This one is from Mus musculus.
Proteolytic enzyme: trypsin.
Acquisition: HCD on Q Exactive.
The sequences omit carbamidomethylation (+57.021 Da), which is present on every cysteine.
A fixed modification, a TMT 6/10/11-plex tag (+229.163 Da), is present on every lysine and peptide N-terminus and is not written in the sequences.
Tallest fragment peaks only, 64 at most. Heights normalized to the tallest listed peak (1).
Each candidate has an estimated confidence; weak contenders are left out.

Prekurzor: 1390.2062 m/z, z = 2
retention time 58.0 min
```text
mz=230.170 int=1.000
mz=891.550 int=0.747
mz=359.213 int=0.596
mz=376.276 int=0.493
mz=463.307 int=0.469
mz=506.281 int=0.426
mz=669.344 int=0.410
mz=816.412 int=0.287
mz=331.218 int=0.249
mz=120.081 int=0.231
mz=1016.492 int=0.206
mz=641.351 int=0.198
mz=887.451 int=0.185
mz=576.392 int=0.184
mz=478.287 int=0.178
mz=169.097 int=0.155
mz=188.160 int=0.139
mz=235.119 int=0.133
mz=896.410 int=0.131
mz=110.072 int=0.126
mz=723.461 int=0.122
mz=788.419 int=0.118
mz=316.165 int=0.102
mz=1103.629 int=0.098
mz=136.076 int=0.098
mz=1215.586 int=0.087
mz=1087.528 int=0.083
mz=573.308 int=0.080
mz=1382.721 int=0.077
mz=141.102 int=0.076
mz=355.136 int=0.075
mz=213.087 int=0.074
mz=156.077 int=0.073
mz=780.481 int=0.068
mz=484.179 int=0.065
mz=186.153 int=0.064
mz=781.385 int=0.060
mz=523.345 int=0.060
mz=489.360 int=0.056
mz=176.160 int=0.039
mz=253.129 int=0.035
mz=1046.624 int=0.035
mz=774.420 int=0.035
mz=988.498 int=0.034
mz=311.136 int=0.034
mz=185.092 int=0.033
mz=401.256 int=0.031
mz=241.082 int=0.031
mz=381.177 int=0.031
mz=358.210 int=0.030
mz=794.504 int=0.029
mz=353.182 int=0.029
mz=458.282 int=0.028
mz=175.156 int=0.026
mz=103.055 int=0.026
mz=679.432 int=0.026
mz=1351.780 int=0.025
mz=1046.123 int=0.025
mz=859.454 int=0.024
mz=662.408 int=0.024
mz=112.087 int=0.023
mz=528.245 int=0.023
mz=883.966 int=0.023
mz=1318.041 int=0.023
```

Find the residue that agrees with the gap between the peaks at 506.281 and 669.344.
The two peaks differ by 163.063; this matches tyrosine (Y), residue mass 163.063.

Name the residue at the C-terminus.
Lysine (K)

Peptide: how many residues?
The peptide is 20 residues long.

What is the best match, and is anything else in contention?
1) EFYFAEAQEANFPDPAFISK (99%)

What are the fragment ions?
376.276 -> y1 +K, 463.307 -> y2 +S, 576.392 -> y3 +I, 723.461 -> y4 +F, 794.504 -> y5 +A, 891.550 -> y6 +P, 1103.629 -> y8 +PD, 359.213 -> b1 +E, 506.281 -> b2 +F, 669.344 -> b3 +Y, 816.412 -> b4 +F, 887.451 -> b5 +A, 1016.492 -> b6 +E, 1087.528 -> b7 +A, 1215.586 -> b8 +Q, 331.218 -> a1, 478.287 -> a2, 641.351 -> a3, 788.419 -> a4, 859.454 -> a5, 988.498 -> a6, 141.102 -> int. PA-CO, 169.097 -> int. PA, 185.092 -> int. PD-CO, 213.087 -> int. PD, 311.136 -> int. FY, 316.165 -> int. PAF, 381.177 -> int. PDPA, 528.245 -> int. PDPAF, 120.081 -> Imm-F, 136.076 -> Imm-Y, 230.170 -> whole tag

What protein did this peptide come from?
Heparin cofactor 2 (Serpind1, P49182), residues 221 to 240.